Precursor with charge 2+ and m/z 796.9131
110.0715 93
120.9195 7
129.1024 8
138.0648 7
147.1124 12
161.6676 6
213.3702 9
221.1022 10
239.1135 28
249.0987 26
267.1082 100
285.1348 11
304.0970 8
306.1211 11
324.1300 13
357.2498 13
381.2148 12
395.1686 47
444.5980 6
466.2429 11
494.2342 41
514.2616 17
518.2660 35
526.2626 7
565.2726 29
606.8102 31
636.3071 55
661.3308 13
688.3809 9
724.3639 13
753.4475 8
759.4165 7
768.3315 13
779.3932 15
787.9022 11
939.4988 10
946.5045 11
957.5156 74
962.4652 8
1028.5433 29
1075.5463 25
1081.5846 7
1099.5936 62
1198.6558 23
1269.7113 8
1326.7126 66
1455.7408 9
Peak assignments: 147.11 y1 +K | 381.21 y3 +FS | 518.27 y4 +H | 688.38 y6 +GL | 759.42 y7 +A | 957.52 y9 +PT | 1028.54 y10 +A | 1099.59 y11 +A | 1198.66 y12 +V | 1269.71 y13 +A | 1326.71 y14 +G | 1455.74 y15 +E | 267.11 b2 +HE | 324.13 b3 +G | 395.17 b4 +A | 494.23 b5 +V | 565.27 b6 +A | 636.31 b7 +A | 962.47 b11 | 1075.55 b12 +L | 606.81 b13++ +H | 129.10 y1-H2O | 939.50 y9-H2O | 1081.58 y11-H2O | 249.10 b2-H2O | 306.12 b3-H2O | 239.11 a2 | 466.24 a5 | 787.90 prec-H2O++ | 285.13 internal HF | 110.07 Imm-H
Peptide: HEGAVAAPTAGLHFSK (almost certain)
Elemental formula: C71H109N21O21 | Theoretical neutral mass: 1591.8107 Da | Precursor error: +0.6 ppm | Cleavages seen: 13 of 15 | Observed mass: 1591.812 Da

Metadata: Sample species: Maribacter sp. MAR_2009_72. The sample: strain: MAR_2009_72 (DSM 29384); material: cells; medium: HaHa_100V with 0.3 g/L casamino acids; treatment: galactose; dose: 2 g/L; time: harvest at OD600 0.25. Cleavage enzyme: trypsin. Spectra from Q Exactive HF, fragmentation method HCD.